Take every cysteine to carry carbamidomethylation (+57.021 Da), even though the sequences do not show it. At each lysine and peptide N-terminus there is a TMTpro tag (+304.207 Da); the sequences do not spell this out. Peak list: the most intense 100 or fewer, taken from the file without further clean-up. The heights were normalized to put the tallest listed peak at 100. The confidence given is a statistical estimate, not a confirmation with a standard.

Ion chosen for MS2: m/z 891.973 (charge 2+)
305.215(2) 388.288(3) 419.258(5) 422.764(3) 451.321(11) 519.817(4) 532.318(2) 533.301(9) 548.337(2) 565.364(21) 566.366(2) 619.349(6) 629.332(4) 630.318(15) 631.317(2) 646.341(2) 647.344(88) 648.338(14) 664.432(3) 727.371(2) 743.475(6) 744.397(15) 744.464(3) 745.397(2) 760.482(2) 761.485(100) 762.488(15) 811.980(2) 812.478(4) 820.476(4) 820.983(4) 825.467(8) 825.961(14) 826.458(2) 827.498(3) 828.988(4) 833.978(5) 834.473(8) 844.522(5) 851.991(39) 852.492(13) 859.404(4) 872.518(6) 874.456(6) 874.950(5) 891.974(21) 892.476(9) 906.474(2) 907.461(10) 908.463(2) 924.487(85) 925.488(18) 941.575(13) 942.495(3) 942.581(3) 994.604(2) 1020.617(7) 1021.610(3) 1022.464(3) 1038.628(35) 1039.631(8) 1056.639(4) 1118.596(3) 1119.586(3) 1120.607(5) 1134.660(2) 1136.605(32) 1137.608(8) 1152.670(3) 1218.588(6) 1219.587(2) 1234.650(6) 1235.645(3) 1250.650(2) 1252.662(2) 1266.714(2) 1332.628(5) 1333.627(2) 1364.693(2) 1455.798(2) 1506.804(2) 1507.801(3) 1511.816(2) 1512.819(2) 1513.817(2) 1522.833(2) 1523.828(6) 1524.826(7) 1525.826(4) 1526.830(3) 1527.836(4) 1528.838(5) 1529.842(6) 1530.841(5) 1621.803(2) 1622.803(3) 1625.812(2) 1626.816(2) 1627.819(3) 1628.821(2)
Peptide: NNNPPT[Phospho]PVNK
Match probability: 99%
Molecular formula: C62[13C]14H126N17[15N]4O25P; Intensity explained: 70%; Cleavages seen: 9 of 9; Protein: Uncharacterized protein (PF3D7_0821400, Q8IB48); Protein positions: 37-46; Organism: Plasmodium falciparum; Observed mass: 1781.931 Da
Annotated peaks: 451.321 is y1, 565.364 is y2, 664.432 is y3, 761.485 is y4, 942.495 is y5, 1136.605 is y7, 1250.650 is y8, 1364.693 is y9, 419.258 is b1, 533.301 is b2, 647.344 is b3, 744.397 is b4, 1022.464 is b6, 1218.588 is b8, 1332.628 is b9, 548.337 is y2-NH3, 743.475 is y4-H2O, 744.464 is y4-NH3, 844.522 is y5-H3PO4, 422.764 is y5-H3PO4²⁺, 941.575 is y6-H3PO4, 1038.628 is y7-H3PO4, 1118.596 is y7-H2O, 1119.586 is y7-NH3, 519.817 is y7-H3PO4²⁺, 1152.670 is y8-H3PO4, 1266.714 is y9-H3PO4, 629.332 is b3-H2O, 630.318 is b3-NH3, 727.371 is b4-NH3, 924.487 is b6-H3PO4, 1120.607 is b8-H3PO4, 1234.650 is b9-H3PO4, 619.349 is a3, 891.974 is prec²⁺, 305.215 is whole tag, 566.366 is y2 13C, 631.317 is b3-NH3 13C, 745.397 is b4 13C, 762.488 is y4 13C, 892.476 is prec²⁺ 13C, 925.488 is b6-H3PO4 13C, 942.581 is y6-H3PO4 13C, 1039.631 is y7-H3PO4 13C, 1137.608 is y7 13C, 1219.587 is b8 13C, 1235.645 is b9-H3PO4 13C, 1333.627 is b9 13C

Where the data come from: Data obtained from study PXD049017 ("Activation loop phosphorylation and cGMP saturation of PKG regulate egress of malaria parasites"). The sample was obtained from Plasmodium falciparum 3D7. Sample details: strain: 3D7; material: schizonts; treatment: compound 2 for 2 h then washout for 15 min; extract: phosphopeptides (SMOAC TiO2 and Fe-NTA), high pH reversed-phase fraction; tmt mix: PKG-GFP control, pkg T695A and pkg T695E lines (rapamycin treated), 3 biological x 2 technical replicates; fraction: 4. Protease: trypsin. Measured on Orbitrap Eclipse (CID).